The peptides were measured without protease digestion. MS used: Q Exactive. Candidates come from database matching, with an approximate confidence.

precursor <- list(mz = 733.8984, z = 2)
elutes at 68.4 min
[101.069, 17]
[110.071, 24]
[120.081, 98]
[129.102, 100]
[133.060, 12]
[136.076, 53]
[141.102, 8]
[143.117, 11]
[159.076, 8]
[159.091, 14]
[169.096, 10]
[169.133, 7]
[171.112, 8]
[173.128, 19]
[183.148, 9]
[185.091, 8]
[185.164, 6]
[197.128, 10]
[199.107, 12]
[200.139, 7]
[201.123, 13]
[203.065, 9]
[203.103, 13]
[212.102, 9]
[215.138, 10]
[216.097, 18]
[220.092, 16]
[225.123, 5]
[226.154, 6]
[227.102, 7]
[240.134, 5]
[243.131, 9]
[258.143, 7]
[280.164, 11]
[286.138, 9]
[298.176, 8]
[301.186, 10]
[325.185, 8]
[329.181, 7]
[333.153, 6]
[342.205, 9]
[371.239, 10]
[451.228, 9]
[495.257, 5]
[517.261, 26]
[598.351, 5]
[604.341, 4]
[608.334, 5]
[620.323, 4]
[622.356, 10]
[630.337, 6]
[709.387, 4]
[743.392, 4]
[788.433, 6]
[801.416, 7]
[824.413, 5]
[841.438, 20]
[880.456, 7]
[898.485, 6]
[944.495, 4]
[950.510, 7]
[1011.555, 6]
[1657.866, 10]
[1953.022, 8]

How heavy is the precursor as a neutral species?
1465.782 Da, the result of (m/z minus 1.00728) times 2.

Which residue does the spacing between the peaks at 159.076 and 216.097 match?
The peaks are 57.021 apart, matching glycine (G) with residue mass 57.021.

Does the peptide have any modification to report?
None to report.

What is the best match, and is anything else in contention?
SAGLPSLPNLPSLSN
ID confidence: secure

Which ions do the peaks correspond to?
y5 = 517.261 | y8 = 841.438 | b3 = 216.097 | y2 = 220.092 | y1 = 133.060 | a4 = 301.186 | y2-NH3 = 203.065 | b2 = 159.076 | b4 = 329.181 | y8-NH3 = 824.413 | b7-H2O = 608.334 | b6-H2O = 495.257

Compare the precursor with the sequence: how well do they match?
The m/z should be 733.8961 in theory, so the error is +3.1 ppm.